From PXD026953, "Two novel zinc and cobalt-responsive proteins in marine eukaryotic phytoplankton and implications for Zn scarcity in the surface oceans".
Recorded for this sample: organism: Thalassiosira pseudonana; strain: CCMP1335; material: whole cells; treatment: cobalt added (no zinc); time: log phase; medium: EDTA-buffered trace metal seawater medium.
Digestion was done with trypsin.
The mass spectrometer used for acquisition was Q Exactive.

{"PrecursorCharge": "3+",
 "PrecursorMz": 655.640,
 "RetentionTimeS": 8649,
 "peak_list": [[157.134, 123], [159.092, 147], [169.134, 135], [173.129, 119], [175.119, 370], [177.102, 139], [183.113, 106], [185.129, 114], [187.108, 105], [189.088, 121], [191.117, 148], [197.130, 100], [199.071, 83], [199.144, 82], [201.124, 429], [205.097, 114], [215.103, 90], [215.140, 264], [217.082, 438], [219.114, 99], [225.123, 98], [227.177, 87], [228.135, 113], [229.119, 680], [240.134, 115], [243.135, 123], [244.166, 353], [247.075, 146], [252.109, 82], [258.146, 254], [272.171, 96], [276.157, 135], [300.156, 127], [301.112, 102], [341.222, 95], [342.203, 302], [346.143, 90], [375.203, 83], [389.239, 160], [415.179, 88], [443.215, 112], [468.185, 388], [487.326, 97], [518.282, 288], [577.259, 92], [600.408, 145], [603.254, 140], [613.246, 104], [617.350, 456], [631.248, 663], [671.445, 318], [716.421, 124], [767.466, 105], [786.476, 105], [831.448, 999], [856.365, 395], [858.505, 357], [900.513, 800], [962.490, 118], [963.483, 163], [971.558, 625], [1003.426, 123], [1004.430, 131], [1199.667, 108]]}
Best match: TDHNYPAGFMDVVELEK
Confidence in the match: 0.99
Elemental formula: C87H129N21O29S; Calculated monoisotopic mass: 1963.8986 Da; Intensity explained: 41%; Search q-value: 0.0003; From protein: 40S ribosomal protein S4 (RS4, B8BVV7); Location: 78-94; Precursor neutral mass: 1963.898 Da; Residues whose order the peaks leave open: T1-D2, H3-N4, P6-G8, E16-K17
Ion assignments:
  189.088 a2
  199.071 b2-H2O
  217.082 b2
  258.146 y2-H2O
  276.157 y2
  342.203 VEL internal
  346.143 MDV internal
  389.239 y3
  443.215 DVVE internal
  468.185 b4
  518.282 y4
  603.254 a5
  613.246 b5-H2O
  617.350 y5
  631.248 b5
  716.421 y6
  831.448 y7
  856.365 b8
  962.490 y8
  1003.426 b9
  1004.430 b9+i